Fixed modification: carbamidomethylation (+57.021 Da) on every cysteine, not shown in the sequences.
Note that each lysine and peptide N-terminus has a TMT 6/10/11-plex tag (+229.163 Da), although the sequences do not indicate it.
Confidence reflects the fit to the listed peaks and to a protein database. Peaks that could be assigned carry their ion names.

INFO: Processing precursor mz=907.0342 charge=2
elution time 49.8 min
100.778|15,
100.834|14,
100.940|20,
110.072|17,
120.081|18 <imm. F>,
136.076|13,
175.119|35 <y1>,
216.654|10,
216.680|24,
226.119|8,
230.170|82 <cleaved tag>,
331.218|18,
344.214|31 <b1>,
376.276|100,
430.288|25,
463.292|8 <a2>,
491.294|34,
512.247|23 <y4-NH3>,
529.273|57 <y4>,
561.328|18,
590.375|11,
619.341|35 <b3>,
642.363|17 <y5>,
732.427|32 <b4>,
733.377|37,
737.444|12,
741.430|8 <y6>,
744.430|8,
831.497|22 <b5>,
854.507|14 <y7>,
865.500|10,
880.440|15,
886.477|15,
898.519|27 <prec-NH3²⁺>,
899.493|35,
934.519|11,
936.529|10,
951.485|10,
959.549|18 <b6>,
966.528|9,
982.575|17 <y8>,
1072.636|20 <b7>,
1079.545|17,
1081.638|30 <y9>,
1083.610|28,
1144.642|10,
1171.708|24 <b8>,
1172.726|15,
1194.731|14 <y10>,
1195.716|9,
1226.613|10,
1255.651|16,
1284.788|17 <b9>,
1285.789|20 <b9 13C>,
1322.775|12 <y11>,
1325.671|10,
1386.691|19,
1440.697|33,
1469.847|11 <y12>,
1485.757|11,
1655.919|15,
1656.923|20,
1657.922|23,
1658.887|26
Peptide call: NFQIVQLVIPQER - 99%
Modifications: only the fixed ones | Chemical formula: C80[13C]4H138N21[15N]O22 | Theoretical neutral mass: 1812.0461 Da | Explained intensity: 44% | Backbone bonds with an ion: 10 of 12 | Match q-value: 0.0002 | Source protein: Myotubularin related protein 7 (Mtmr7, A0A8I6GGY0) | Order not shown by the fragments: P10-E12

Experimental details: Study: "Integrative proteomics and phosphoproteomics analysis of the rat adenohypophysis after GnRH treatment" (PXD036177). In terms of species, the sample is from Rattus norvegicus. Conditions of this sample: material: adenohypophysis; multiplexed conditions: negative control and GnRH (gonadorelin) treated. The enzyme used for digestion was trypsin. Instrument: Q Exactive HF (fragmentation by HCD).